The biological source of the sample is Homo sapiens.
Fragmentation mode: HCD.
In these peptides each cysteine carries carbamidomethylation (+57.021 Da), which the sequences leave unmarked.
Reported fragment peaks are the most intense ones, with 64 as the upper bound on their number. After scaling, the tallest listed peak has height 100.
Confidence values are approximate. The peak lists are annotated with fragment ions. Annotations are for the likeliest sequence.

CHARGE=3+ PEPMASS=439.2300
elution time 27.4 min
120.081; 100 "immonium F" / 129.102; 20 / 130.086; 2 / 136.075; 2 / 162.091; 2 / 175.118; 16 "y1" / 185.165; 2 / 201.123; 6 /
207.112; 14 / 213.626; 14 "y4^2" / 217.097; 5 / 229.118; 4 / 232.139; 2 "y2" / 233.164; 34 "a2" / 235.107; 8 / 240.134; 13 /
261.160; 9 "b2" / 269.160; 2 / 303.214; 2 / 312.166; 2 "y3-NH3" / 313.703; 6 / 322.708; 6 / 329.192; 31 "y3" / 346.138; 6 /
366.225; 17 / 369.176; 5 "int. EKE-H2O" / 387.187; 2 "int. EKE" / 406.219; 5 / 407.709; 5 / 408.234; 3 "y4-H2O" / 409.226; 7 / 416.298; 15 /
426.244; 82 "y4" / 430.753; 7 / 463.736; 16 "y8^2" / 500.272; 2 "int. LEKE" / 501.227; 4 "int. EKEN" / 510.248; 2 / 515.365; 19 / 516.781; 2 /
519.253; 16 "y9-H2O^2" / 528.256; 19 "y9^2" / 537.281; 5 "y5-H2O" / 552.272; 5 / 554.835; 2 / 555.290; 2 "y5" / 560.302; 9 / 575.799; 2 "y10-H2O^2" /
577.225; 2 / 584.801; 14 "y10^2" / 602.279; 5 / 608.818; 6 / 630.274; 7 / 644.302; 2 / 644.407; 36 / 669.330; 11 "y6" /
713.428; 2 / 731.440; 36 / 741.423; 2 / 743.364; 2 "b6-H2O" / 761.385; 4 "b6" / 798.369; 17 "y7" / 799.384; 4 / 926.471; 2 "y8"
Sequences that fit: {"FLEKENEPPGR": "90%"}
Mass error: +8.6 ppm | Bonds covered: 10 of 10 | Neutral mass: 1314.668 Da | Order not fixed by the main ion series: none